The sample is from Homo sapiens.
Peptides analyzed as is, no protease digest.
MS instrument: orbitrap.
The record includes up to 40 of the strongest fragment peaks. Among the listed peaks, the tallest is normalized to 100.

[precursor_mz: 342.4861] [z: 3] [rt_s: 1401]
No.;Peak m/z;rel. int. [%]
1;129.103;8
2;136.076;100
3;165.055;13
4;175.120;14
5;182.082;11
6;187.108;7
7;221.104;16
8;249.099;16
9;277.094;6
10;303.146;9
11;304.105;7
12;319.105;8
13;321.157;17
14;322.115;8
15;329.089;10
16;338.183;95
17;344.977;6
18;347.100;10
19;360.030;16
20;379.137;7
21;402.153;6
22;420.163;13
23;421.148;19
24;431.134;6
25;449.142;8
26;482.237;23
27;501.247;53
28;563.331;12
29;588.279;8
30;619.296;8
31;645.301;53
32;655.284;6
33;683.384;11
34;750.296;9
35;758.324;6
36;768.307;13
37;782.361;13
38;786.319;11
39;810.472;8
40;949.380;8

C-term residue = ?
Tyrosine, Y.

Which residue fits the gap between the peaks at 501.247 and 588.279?
Here the gap is 87.032, a match for serine (S) with its residue mass of 87.032.

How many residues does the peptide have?
Its length is 8 residues.

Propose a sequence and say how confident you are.
  NEHGSYRY | confident, 99%

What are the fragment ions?
immonium Y at 136.08, y1 at 182.08, y2-NH3 at 321.16, y2 at 338.18, b4-H2O at 420.16, b4-NH3 at 421.15, y3 at 501.25, y4 at 588.28, y5 at 645.30, y6 at 782.36

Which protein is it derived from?
Tuberin (TSC2, P49815), residues 1564 to 1571.

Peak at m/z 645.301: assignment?
At m/z 645.301: y5, corresponding to the last 5 residues (GSYRY), charge 1+.

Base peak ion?
The peak at m/z 136.076 belongs to immonium Y, i.e. the immonium ion of tyrosine.

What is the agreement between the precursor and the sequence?
We calculate m/z 342.4860, so the error is +0.2 ppm.